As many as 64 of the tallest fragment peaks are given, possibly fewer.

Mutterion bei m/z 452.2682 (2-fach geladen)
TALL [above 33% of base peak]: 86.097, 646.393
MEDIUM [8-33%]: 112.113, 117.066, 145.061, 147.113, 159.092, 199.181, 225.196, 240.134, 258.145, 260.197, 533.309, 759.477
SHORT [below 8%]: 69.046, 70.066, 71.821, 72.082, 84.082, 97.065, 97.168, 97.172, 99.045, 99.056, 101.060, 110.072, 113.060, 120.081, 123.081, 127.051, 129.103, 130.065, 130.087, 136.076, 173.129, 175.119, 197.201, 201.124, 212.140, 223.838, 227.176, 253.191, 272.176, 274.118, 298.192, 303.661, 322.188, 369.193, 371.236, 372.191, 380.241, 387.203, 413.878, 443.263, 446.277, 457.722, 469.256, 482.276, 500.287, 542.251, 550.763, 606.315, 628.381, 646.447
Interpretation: GSLLSWLK, firm, 99%
Mods: none | Molecular formula: C43H70N10O11 | Calculated monoisotopic mass: 902.5226 Da | Intensity explained: 72% | Bonds covered: 6 of 7 | Source protein: phosphatidylinositol 3-kinase (Pi3K92E, H1ZY88) | Position in protein: 895-902 | Taxon: Drosophila melanogaster | Neutral mass: 902.522 Da | Order not fixed by the main ion series: G1-S2
Peak labels: Imm-K-NH3 84.082 | Imm-L/I 86.097 | a(2) 117.066 | b(2)-H2O 127.051 | y(1)-H2O 129.103 | y(1)-NH3 130.087 | b(2) 145.061 | y(1) 147.113 | Imm-W 159.092 | int. SL-CO 173.129 | int. LL-CO 199.181 | int. SL 201.124 | int. LL 227.176 | b(3)-H2O 240.134 | b(3) 258.145 | y(2) 260.197 | int. SW 274.118 | int. LSW-H2O 369.193 | y(6)²⁺ 380.241 | int. LSW 387.203 | parent-H2O²⁺ 443.263 | y(3) 446.277 | int. LLSW 500.287 | y(4) 533.309 | y(5)-H2O 628.381 | y(5) 646.393 | y(6) 759.477

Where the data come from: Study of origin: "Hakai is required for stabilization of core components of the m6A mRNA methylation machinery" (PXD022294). Sample origin: Drosophila melanogaster. Conditions of this sample: strain: S2R+; material: cells; genotype: control knockdown (lacZ dsRNA). Cleaved with trypsin. Mass spectrometer Q Exactive Plus, fragmentation HCD.